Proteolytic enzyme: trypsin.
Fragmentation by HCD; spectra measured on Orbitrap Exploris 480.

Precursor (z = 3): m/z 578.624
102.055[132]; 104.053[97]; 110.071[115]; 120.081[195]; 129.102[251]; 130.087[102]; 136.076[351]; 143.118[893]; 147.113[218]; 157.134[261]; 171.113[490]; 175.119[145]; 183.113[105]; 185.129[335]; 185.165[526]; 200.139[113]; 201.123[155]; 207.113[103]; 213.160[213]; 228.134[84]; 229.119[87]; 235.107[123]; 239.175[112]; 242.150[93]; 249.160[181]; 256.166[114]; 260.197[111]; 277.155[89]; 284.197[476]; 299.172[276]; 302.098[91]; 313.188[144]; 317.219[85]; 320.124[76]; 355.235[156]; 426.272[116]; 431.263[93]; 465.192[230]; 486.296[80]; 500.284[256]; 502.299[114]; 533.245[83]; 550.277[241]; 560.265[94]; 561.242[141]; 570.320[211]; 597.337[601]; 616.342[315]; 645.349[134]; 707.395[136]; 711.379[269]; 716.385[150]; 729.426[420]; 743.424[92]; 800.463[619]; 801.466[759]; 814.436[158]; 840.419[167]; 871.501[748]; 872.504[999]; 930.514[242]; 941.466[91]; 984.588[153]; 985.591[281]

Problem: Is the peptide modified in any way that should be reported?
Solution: Nope.

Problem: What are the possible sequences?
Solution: IVSFMNTTENPPVER (99%)

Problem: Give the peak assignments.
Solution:
  175.12 y1
  500.28 y4
  597.34 y5
  299.17 y5++
  711.38 y6
  840.42 y7
  941.47 y8
  213.16 b2
  185.17 a2
  102.06 immonium E
  104.05 immonium M
  120.08 immonium F
Another precursor seems to contribute: GIIAALNANGIK, charge 2, m/z 577.85; its peaks: y1 147.11, b2 171.11, y2 260.20, b3 284.20, y3 317.22, b4 355.24, b5 426.27, y4 431.26, y5 502.30, y6 616.34, y7 729.43, y8 800.46, y9 871.50, y10 984.59